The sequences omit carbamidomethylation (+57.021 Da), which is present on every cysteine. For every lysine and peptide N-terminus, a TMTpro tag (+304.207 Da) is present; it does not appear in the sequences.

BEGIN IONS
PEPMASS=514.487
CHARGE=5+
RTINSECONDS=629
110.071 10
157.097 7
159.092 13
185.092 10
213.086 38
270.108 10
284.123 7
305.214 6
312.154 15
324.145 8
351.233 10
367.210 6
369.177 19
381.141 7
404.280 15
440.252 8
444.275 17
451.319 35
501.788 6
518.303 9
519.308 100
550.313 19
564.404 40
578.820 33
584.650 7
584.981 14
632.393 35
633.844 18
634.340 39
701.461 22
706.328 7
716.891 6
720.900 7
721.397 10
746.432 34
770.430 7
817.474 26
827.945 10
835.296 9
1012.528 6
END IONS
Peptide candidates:
1) VDINAPDVGVQGPDWHLK, 99%
Intensity explained: 93% | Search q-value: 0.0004 | From protein: Neuroblast differentiation-associated protein AHNAK (AHNAK, Q09666) | Residues: 2620-2637 | Order not shown by the fragments: G9-Q11
Labelled peaks: immonium H 110.071 | int VG 157.097 | immonium W 159.092 | int PD-CO 185.092 | int PD 213.086 | int GPD 270.108 | int APD 284.123 | cleaved tag 305.214 | int PDV 312.154 | int WH 324.145 | y3(2+) 351.233 | y6(3+) 367.210 | int PDVG 369.177 | b1 404.280 | y4(2+) 444.275 | y1 451.319 | y5(2+) 501.788 | b2 519.308 | y6(2+) 550.313 | y2 564.404 | y7(2+) 578.820 | y13(3+) 584.650 | y13(3+) M+1 584.981 | b3 632.393 | y8-H2O(2+) 633.844 | y8-NH3(2+) 634.340 | y3 701.461 | y10(2+) 720.900 | y10(2+) M+1 721.397 | b4 746.432 | y11(2+) 770.430 | b5 817.474 | y12(2+) 827.945 | b7-NH3 1012.528

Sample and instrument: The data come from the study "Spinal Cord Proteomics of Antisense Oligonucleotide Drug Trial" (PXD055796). Organism: Homo sapiens. Recorded for this sample: run type: fraction series; material: spinal cord tissue; extract: high-pH reversed-phase peptide fraction; fraction: 86. Digest: trypsin. Spectra were recorded on Orbitrap Astral using HCD fragmentation.